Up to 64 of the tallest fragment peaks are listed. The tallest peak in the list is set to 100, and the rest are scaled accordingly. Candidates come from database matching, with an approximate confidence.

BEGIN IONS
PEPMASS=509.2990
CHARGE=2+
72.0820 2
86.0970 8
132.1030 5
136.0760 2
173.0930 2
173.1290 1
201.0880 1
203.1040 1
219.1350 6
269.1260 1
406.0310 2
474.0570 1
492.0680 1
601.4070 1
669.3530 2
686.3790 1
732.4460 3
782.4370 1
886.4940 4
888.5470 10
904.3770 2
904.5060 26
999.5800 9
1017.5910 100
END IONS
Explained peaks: 132.1030 (y1), 219.1350 (y2), 601.4070 (y5), 732.4460 (y6), 888.5470 (y7), 686.3790 (b5), 886.4940 (b7), 269.1260 (b2-NH3), 669.3530 (b5-NH3), 782.4370 (b6-NH3), 1017.5910 (precursor), 86.0970 (immonium L/I)
Best match: ERMLRLSL 99%
Formula: C43H80N14O12S | Precursor error: +3.3 ppm | Intensity explained: 75% | Bond coverage: 6 of 7 | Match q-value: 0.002 | Source protein: Endoplasmin (HSP90B1, P14625) | Species: Homo sapiens

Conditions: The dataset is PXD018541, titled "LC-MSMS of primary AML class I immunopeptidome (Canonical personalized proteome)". Taxonomy: Homo sapiens. Sample details: material: leukemic blasts; clinical group: acute myeloid leukemia; extract: MHC class I peptides. No protease was used to prepare these peptides. Recorded on Q Exactive HF.